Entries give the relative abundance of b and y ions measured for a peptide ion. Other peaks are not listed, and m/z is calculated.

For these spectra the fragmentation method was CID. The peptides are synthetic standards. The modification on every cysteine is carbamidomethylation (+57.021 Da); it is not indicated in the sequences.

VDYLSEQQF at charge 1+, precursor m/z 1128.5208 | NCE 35
422.203 (4.0) <y3> / 491.250 (3.0) <b4> / 551.246 (2.0) <y4> / 578.282 (1.0) <b5> / 638.278 (13.0) <y5> / 707.325 (13.0) <b6> /
751.362 (8.0) <y6> / 835.383 (48.0) <b7> / 914.425 (16.0) <y7> / 963.442 (100.0) <b8> / 1029.452 (10.0) <y8>

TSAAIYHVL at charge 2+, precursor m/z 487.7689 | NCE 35
189.087 (23.0) <b2> / 231.170 (12.0) <y2> / 260.124 (14.0) <b3> / 322.692 (2.0) <y5++> / 331.161 (29.0) <b4> / 358.211 (3.0) <y6++> /
368.229 (18.0) <y3> / 372.687 (3.0) <b7++> / 393.729 (12.0) <y7++> / 422.222 (38.0) <b8++> / 437.245 (4.0) <y8++> / 444.245 (49.0) <b5> /
531.293 (100.0) <y4> / 607.309 (12.0) <b6> / 644.377 (53.0) <y5> / 715.414 (49.0) <y6> / 744.367 (16.0) <b7> / 786.451 (73.0) <y7> /
843.436 (12.0) <b8> / 873.483 (2.0) <y8>

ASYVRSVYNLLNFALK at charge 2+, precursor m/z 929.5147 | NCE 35
260.197 (1.0) <y2> / 322.140 (1.0) <b3> / 331.234 (12.0) <y3> / 421.208 (3.0) <b4> / 478.302 (18.0) <y4> / 520.762 (3.0) <b9++> /
577.309 (36.0) <b5> / 592.345 (26.0) <y5> / 597.848 (1.0) <y10++> / 633.846 (12.0) <b11++> / 664.341 (8.0) <b6> / 690.867 (14.0) <b12++> /
705.429 (20.0) <y6> / 719.414 (6.0) <y12++> / 763.410 (24.0) <b7> / 764.401 (100.0) <b13++> / 768.948 (6.0) <y13++> / 799.920 (10.0) <b14++> /
818.513 (11.0) <y7> / 850.480 (7.0) <y14++> / 856.462 (7.0) <b15++> / 893.996 (4.0) <y15++> / 932.556 (1.0) <y8> / 1040.516 (29.0) <b9> /
1095.620 (21.0) <y9> / 1153.600 (48.0) <b10> / 1194.688 (5.0) <y10> / 1266.684 (74.0) <b11> / 1281.720 (17.0) <y11> / 1380.727 (41.0) <b12> /
1437.821 (2.0) <y12> / 1527.795 (26.0) <b13> / 1598.833 (51.0) <b14> / 1711.917 (34.0) <b15>

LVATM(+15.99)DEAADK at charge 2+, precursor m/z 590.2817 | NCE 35
213.160 (17.0) <b2> / 262.140 (3.0) <y2> / 284.197 (5.0) <b3> / 333.177 (4.0) <y3> / 385.245 (2.0) <b4> / 398.163 (2.0) <y7++> /
404.214 (5.0) <y4> / 448.687 (4.0) <y8++> / 484.205 (48.0) <y9++> / 532.280 (3.0) <b5> / 533.257 (9.0) <y5> / 647.307 (2.0) <b6> /
648.284 (9.0) <y6> / 776.349 (2.0) <b7> / 795.319 (12.0) <y7> / 847.387 (2.0) <b8> / 896.367 (25.0) <y8> / 918.424 (3.0) <b9> /
967.404 (100.0) <y9> / 1033.451 (4.0) <b10> / 1066.472 (2.0) <y10>

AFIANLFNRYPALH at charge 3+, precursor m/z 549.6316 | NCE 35
332.197 (14.3) <b3> / 403.234 (7.1) <b4> / 435.733 (21.4) <y7++> / 437.251 (42.8) <y4> / 509.267 (42.8) <y8++> / 517.277 (7.1) <b5> /
524.290 (14.3) <b9++> / 565.809 (21.4) <y9++> / 600.314 (14.3) <y5> / 605.822 (28.6) <b10++> / 622.830 (64.3) <y10++> / 630.361 (7.1) <b6> /
658.349 (100.0) <y11++> / 689.867 (14.3) <b12++> / 746.409 (7.1) <b13++>